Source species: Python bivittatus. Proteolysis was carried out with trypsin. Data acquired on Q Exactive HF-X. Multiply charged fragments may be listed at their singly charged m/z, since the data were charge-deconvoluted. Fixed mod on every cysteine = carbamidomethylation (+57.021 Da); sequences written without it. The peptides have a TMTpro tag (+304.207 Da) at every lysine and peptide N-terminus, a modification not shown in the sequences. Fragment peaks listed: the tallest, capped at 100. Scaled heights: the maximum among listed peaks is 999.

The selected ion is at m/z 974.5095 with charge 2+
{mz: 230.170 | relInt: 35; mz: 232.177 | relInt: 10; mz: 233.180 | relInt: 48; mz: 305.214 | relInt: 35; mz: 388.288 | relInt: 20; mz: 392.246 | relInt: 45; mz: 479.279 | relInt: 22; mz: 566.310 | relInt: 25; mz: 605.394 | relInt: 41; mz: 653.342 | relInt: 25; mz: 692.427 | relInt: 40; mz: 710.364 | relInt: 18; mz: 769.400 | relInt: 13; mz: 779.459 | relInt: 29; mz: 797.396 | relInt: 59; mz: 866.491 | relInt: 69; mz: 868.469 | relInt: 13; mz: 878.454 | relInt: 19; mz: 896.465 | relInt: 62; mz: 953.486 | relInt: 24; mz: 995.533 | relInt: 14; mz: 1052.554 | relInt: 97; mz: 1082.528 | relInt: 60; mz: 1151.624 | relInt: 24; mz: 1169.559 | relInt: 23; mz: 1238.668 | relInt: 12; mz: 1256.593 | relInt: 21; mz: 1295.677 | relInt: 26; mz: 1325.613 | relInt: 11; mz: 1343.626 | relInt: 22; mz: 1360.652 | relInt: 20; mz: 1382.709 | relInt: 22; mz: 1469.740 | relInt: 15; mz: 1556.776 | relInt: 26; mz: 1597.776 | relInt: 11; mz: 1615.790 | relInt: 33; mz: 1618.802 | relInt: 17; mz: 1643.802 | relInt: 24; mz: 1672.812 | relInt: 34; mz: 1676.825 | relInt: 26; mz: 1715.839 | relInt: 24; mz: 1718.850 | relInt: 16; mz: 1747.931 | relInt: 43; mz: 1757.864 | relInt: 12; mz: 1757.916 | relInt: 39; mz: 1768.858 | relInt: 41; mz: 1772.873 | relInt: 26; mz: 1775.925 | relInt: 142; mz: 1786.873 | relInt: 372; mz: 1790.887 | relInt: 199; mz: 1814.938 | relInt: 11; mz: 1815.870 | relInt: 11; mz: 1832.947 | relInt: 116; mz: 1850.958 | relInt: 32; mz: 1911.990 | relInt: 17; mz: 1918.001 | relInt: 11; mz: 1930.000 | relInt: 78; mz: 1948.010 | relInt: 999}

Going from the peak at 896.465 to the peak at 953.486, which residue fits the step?
Subtraction gives 57.021, which matches the residue mass of glycine (G) (57.021).

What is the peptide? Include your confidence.
- SSSSGSVGESSSKGP, probability 0.99

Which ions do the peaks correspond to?
605.394,y3
692.427,y4
779.459,y5
866.491,y6
995.533,y7
1052.554,y8
1151.624,y9
1295.677,y11
1382.709,y12
1469.740,y13
1556.776,y14
392.246,b1
479.279,b2
566.310,b3
653.342,b4
710.364,b5
797.396,b6
896.465,b7
953.486,b8
1082.528,b9
1169.559,b10
1256.593,b11
1343.626,b12
1775.925,b13
1832.947,b14
878.454,b7-H2O
1325.613,b12-H2O
1757.916,b13-H2O
1814.938,b14-H2O
769.400,a6
868.469,a7
1747.931,a13
1948.010,precursor
305.214,tag ion

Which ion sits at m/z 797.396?
m/z 797.396 represents b6, namely the first 6 residues (SSSSGS), charge 1+.